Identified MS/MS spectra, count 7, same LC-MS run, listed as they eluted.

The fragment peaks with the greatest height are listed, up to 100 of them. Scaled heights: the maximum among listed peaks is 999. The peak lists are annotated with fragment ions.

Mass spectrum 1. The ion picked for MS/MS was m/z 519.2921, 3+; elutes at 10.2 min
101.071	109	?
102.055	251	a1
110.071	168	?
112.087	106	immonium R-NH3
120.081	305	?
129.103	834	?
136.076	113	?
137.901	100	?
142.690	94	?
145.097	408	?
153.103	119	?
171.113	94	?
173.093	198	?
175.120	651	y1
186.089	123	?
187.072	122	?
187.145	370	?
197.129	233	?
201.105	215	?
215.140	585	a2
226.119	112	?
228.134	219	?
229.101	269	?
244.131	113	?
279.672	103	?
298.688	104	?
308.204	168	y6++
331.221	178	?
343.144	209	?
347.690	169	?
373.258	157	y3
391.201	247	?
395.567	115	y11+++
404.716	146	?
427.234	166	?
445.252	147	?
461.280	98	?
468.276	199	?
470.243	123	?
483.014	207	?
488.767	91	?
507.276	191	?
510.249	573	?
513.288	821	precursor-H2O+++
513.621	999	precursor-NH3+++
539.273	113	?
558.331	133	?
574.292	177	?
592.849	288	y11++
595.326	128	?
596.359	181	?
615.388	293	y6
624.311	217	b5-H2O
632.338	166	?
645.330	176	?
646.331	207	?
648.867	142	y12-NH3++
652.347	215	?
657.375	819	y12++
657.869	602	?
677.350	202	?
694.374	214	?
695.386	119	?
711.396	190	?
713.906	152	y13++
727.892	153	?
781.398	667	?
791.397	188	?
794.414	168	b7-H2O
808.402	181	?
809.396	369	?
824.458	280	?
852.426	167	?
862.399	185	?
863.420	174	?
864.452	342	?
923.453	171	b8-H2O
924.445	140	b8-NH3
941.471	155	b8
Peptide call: ELENRLGEGGKVVR
Confidence: probable
Calculated monoisotopic mass: 1554.8478 Da | Bonds covered: 6 of 13 | Neutral mass: 1554.854 Da

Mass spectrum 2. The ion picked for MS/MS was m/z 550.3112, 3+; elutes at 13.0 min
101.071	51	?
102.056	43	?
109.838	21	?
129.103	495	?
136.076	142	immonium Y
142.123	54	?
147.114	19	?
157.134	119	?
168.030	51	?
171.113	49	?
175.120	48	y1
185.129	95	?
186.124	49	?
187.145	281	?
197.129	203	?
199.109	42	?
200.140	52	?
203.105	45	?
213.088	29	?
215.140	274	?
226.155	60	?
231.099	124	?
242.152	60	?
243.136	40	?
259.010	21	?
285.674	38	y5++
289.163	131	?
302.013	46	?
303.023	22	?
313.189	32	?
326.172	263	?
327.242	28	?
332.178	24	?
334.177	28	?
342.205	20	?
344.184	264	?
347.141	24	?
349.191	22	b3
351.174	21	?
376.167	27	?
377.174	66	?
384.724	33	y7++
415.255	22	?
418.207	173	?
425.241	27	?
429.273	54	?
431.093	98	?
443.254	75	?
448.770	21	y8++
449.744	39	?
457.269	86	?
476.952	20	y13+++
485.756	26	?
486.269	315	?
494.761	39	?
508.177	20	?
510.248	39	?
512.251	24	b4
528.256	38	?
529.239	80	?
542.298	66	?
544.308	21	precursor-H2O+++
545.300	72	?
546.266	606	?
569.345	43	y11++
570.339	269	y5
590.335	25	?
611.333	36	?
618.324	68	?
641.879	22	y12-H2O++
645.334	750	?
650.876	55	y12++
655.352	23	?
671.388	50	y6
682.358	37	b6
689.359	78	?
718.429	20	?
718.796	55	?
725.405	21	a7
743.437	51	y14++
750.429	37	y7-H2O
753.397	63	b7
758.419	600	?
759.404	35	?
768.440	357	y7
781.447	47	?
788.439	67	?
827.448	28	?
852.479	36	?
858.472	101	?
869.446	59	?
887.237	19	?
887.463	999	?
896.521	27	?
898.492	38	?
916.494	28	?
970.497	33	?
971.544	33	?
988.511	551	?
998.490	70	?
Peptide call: YGKYGLAKPTPANLR
Confidence: probable
Calculated monoisotopic mass: 1647.9097 Da | Bonds covered: 10 of 14 | Neutral mass: 1647.912 Da
Probable co-eluting peptide: ITELVQEGGR (2+), giving 215.140 b2, 289.163 y3, 344.184 b3, 418.207 y4, 457.269 b4, 546.266 y5, 645.334 y6, 758.419 y7, 887.463 y8, 988.511 y9

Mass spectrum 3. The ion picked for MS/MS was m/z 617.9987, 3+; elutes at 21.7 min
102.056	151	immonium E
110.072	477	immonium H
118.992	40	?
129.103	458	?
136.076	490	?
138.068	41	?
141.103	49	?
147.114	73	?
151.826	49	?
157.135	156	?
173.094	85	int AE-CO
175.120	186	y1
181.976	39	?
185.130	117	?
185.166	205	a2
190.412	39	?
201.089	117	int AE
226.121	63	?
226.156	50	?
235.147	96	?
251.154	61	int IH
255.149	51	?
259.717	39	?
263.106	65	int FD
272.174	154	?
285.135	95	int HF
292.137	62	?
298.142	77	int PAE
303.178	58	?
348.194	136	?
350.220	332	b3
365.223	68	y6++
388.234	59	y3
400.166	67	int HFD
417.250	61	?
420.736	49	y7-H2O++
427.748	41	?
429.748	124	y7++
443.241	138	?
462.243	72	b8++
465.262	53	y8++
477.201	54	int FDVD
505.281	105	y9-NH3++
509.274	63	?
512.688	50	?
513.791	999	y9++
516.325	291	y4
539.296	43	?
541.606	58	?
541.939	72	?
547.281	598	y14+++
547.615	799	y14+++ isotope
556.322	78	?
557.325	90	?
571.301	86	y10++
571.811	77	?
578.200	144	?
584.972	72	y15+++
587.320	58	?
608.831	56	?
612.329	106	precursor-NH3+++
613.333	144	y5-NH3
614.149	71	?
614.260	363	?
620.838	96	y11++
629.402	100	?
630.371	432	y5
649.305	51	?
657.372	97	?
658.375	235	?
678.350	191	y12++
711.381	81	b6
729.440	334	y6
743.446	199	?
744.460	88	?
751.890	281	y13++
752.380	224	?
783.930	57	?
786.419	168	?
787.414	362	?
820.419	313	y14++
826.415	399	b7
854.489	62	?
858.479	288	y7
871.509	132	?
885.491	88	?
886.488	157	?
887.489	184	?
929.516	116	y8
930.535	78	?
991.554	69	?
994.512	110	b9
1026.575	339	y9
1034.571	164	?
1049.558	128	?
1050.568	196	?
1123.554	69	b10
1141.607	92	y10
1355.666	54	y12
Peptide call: VIHFDVDPAEVNKNVR
Confidence: confident
Calculated monoisotopic mass: 1850.9639 Da | Bonds covered: 14 of 15 | Neutral mass: 1850.974 Da
Probable co-eluting peptide: ALYVETIGNPR (2+), giving 185.130 b2, 272.174 y2, 348.194 b3, 443.241 y4, 556.322 y5, 657.372 y6, 786.419 y7

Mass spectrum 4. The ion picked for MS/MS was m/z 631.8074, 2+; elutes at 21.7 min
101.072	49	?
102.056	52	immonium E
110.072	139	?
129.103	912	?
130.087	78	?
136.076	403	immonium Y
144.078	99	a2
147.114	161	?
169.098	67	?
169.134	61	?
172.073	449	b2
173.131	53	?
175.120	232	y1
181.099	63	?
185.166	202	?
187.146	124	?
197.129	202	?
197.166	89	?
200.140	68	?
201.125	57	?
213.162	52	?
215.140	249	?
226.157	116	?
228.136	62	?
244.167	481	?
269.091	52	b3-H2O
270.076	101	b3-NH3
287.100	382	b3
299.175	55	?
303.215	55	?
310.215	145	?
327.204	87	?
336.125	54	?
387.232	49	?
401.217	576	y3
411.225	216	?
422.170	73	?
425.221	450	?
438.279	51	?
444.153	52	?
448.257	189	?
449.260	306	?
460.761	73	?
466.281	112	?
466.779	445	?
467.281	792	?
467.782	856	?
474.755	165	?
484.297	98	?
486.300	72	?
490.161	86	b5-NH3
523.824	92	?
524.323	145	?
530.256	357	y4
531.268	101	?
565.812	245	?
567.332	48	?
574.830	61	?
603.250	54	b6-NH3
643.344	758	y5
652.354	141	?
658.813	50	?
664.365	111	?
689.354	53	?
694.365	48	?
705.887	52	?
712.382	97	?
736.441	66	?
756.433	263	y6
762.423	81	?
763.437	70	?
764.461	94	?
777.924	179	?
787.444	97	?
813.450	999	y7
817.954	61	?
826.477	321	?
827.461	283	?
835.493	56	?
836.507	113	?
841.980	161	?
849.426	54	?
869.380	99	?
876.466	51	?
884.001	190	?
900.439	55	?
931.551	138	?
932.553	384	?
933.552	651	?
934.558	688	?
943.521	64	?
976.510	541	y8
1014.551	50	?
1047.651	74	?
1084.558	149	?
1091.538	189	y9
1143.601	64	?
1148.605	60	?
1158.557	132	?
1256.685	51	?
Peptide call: NGDYGLLEPER
Confidence: confident
Calculated monoisotopic mass: 1261.5939 Da | Bonds covered: 8 of 10 | Neutral mass: 1261.600 Da
Probable co-eluting peptide: KLVNIAIEAYKHRDPK (3+), giving 147.114 y1, 244.167 y2, 652.354 y5, 943.521 y7, 1014.551 y8, 1143.601 y9, 1256.685 y10

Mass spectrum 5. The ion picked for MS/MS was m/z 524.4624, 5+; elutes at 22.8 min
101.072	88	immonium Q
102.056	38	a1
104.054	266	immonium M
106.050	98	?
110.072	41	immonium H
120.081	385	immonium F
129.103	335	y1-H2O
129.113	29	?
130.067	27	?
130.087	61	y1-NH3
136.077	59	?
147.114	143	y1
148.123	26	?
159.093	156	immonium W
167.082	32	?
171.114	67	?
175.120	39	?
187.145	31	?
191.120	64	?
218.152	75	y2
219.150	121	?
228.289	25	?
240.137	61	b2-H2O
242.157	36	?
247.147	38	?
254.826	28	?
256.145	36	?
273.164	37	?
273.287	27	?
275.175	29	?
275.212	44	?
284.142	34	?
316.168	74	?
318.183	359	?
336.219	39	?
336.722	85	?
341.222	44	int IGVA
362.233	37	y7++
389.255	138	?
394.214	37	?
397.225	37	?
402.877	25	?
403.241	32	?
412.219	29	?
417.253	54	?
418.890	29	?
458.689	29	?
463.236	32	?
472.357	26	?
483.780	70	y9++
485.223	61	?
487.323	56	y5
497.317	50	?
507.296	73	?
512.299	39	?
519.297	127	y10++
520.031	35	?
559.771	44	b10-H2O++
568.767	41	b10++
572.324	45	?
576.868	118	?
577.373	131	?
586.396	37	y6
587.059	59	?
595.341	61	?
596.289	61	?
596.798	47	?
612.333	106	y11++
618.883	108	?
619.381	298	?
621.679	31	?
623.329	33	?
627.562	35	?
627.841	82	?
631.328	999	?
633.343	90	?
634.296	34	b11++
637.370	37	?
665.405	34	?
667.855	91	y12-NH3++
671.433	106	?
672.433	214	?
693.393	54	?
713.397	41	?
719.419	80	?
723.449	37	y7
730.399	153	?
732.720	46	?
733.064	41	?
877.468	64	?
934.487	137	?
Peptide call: EKFSEKNESGMQWADQHVIGVAK
Confidence: probable
Calculated monoisotopic mass: 2617.2595 Da | Bonds covered: 10 of 22 | Neutral mass: 2617.276 Da

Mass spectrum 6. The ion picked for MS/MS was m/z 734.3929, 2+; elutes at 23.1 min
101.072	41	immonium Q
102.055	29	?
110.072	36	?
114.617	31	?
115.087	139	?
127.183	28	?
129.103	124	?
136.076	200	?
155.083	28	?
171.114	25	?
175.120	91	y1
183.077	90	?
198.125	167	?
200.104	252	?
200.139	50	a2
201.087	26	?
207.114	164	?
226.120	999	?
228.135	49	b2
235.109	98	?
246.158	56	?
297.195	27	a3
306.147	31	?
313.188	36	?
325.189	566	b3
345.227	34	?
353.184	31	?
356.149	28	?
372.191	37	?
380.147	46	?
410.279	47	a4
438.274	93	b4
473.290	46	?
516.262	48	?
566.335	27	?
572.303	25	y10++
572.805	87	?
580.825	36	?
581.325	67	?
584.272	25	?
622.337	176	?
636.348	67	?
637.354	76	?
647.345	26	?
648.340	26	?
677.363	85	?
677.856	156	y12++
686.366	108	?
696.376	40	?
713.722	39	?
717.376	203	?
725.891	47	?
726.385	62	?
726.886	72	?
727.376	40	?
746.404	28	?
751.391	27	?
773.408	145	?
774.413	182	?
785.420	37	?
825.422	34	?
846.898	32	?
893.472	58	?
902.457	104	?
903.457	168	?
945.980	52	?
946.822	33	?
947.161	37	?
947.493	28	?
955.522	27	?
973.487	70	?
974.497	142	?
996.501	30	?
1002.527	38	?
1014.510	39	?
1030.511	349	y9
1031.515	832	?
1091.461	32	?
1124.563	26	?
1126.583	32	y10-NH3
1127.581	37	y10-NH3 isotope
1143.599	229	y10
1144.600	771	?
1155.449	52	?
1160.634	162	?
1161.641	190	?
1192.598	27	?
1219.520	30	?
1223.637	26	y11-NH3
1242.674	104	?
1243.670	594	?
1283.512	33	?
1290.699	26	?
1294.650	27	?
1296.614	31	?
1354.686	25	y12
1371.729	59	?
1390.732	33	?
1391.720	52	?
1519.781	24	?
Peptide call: LNPIWPNATTQGR
Confidence: probable
Calculated monoisotopic mass: 1466.7630 Da | Bonds covered: 5 of 12 | Neutral mass: 1466.771 Da
Probable co-eluting peptide: AQLGASGVQTEPGIFVEKAGDK (3+), giving 200.104 b2, 313.188 b3, 746.404 y7, 893.472 y8, 1160.634 y11, 1390.732 y13

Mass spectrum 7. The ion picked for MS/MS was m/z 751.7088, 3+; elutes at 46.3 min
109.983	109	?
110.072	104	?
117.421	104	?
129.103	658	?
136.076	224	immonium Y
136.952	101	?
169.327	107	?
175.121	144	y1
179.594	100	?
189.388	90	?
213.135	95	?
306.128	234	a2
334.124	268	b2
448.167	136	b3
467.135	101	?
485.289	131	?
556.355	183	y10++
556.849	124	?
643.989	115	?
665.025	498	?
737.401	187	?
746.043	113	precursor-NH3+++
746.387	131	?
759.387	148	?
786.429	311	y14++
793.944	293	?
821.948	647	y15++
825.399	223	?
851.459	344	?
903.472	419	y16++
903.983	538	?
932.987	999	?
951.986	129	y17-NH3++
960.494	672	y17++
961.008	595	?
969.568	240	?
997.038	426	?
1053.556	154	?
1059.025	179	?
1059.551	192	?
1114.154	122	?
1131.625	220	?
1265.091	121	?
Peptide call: M(+15.99)WNYASEEDAILDALRLAR
Confidence: probable
Calculated monoisotopic mass: 2252.0896 Da | Bonds covered: 6 of 18 | Neutral mass: 2252.105 Da

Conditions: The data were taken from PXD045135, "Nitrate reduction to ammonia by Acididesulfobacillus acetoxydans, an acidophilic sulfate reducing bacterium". Sample organism: Acididesulfobacillus acetoxydans. Experimental condition: strain: DSM 29876; material: cells; medium: anoxic basal medium with glycerol and yeast extract; time: mid-exponential phase; treatment: sulfate as electron acceptor (20 mM sulfate). Enzyme used for proteolysis: trypsin. The mass spectrometer used was Orbitrap Exploris 480, with HCD as the fragmentation method.